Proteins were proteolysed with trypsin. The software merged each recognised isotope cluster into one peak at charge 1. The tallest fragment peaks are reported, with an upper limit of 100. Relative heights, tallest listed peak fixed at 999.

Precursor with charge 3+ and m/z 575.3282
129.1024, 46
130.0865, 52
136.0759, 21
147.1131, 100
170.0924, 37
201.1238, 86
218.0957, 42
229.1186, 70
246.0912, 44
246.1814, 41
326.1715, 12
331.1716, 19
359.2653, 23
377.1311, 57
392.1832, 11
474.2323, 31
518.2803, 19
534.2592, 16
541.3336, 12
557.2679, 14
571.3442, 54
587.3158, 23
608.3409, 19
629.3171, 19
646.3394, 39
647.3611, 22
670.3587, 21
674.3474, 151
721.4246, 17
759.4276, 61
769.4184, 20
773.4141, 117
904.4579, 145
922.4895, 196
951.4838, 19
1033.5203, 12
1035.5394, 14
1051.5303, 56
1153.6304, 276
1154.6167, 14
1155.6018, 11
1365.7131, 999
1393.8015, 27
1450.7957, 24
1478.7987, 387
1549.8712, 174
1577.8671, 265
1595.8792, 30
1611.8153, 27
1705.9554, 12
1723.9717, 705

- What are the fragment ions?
  y1 +K = 147.1131, y2 +V = 246.1814, y3 +I = 359.2653, y5 +PD = 571.3442, y12 = 1393.8015, b3 +SSR = 331.1716, b5 +PE = 557.2679, b6 +L = 670.3587, b7 +V = 769.4184, b10 +IRD = 1153.6304, b12 +PD = 1365.7131, b13 +I = 1478.7987, b14 +V = 1577.8671, y1-H2O = 129.1024, y1-NH3 = 130.0865, b12-H2O²⁺ = 674.3474, a13 = 1450.7957, a14 = 1549.8712, p = 1723.9717, int. DI-CO = 201.1238, int. DI = 229.1186, int. PDI = 326.1715

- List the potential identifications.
  SSRPELVIRDPDIVK (confident)

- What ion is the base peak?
  The ion observed at m/z 1365.7131 is b12. It represents the first 12 residues (SSRPELVIRDPD), charge 1+.

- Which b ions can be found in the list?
  b3, b5, b6, b7, b10, b12, b13 and b14.